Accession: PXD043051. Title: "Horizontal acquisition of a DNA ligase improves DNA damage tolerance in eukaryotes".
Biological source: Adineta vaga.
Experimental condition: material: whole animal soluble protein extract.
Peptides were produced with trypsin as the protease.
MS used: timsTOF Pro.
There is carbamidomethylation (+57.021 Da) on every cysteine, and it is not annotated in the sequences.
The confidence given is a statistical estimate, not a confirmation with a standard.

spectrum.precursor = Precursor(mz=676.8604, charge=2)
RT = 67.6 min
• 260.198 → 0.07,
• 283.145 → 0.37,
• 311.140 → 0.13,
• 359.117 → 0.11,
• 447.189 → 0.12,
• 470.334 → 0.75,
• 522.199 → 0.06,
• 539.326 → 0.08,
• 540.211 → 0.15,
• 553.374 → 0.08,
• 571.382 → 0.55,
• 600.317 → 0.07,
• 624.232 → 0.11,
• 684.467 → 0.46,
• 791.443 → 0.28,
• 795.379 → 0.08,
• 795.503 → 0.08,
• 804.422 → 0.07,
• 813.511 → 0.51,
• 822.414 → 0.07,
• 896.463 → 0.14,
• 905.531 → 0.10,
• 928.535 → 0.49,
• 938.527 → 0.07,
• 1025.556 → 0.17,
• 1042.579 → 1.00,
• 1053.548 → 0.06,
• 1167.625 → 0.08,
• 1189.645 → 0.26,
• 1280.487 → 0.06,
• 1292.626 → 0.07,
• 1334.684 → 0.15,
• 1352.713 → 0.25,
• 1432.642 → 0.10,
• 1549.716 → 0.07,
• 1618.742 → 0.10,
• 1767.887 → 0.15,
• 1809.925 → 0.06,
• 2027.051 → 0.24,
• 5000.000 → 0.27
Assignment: YFNDEITPLLK (prob. 0.99)
Mods: none | Monoisotopic mass: 1351.7024 Da | Mass error: +2.9 ppm | Cleavages seen: 8 of 10 | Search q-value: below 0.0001 | Residues whose order the peaks leave open: P8-L9, L10-K11
Fragment matches: 260.198 -> y2, 470.334 -> y4, 571.382 -> y5, 684.467 -> y6, 813.511 -> y7, 928.535 -> y8, 1042.579 -> y9, 1189.645 -> y10, 311.140 -> b2, 540.211 -> b4, 553.374 -> y5-H2O, 795.503 -> y7-H2O, 1025.556 -> y9-NH3, 522.199 -> b4-H2O, 283.145 -> a2, 1352.713 -> parent, 359.117 -> int(NDE)